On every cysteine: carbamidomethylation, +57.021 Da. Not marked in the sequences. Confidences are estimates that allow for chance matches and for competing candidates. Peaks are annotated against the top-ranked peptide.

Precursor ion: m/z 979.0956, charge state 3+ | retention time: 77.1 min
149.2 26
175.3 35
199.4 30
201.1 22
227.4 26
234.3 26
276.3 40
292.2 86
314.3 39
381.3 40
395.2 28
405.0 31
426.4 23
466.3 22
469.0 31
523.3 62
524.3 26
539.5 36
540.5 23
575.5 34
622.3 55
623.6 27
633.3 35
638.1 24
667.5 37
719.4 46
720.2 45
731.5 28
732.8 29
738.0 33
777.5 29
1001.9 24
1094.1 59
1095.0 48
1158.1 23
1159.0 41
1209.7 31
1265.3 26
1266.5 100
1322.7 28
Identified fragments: y1 +R at 175.3; y5 at 667.5; y7++ +IR at 469.0; y12++ at 719.4; y20++ at 1158.1; b2 +MC at 292.2; b6-H2O at 731.5
Call: MCINTEWGAFGDDGSLEDIRTEFDR selected as M+1
Posterior probability: 50%
Next best: something else (confidence 50%)
Neutral mass: 2934.265 Da (M+1 peak)

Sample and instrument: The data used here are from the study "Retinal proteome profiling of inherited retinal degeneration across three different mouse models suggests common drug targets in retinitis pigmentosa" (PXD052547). The specimen is from Mus musculus. Sample conditions: material: retina; genotype: RhoP23H/WT heterozygous; health: retinitis pigmentosa model (autosomal dominant). Digestion: trypsin. The instrument was Orbitrap Fusion Lumos, and the fragmentation method was HCD. Fragment masses are of low resolution, good to about 0.5 m/z.